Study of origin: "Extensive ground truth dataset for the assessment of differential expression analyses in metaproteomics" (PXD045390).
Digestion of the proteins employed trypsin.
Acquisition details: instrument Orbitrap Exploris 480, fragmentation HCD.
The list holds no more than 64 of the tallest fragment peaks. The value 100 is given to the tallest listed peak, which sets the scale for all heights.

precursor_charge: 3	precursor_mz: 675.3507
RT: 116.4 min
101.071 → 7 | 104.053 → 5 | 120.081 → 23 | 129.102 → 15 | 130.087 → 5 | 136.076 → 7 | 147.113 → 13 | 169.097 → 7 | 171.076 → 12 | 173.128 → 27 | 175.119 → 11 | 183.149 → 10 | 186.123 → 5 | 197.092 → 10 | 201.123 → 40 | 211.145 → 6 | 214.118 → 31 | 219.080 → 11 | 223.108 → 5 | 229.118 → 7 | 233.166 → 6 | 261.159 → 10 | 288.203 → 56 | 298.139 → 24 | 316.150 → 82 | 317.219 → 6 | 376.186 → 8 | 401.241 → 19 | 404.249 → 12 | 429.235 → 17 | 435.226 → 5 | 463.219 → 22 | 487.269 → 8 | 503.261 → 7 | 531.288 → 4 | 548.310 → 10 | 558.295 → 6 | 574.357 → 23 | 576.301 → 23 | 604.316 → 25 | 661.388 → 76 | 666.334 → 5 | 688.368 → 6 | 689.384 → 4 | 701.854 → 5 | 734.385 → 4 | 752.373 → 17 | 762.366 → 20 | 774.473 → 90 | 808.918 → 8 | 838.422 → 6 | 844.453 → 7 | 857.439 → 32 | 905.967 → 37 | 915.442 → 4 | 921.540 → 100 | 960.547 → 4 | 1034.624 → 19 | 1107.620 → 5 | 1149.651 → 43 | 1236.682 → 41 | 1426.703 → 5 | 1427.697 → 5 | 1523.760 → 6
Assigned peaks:
y1: 175.119
a2: 186.123
b2-NH3: 197.092
b2: 214.118
y2: 288.203
y7++: 487.269
y15+++: 604.316
y10++: 666.334
y11++: 701.854
y12++: 752.373
y13++: 808.918
y14++: 857.439
y15++: 905.967
Peptide: VNPPITAWGDLWRDDLR (99%)
PTMs: none; Mass error: +1.3 ppm; Matched intensity: 21%; Neutral mass: 2023.030 Da
Apparently also in the isolation window: ISDLFLSGLSGIK (2+), giving y1 147.113, b2 201.123, b3 316.150, y3 317.219, y4 404.249, b4 429.235, y6 574.357, b5 576.301, y7 661.388, b6 689.384, y8 774.473, y9 921.540, y10 1034.624, y11 1149.651, y12 1236.682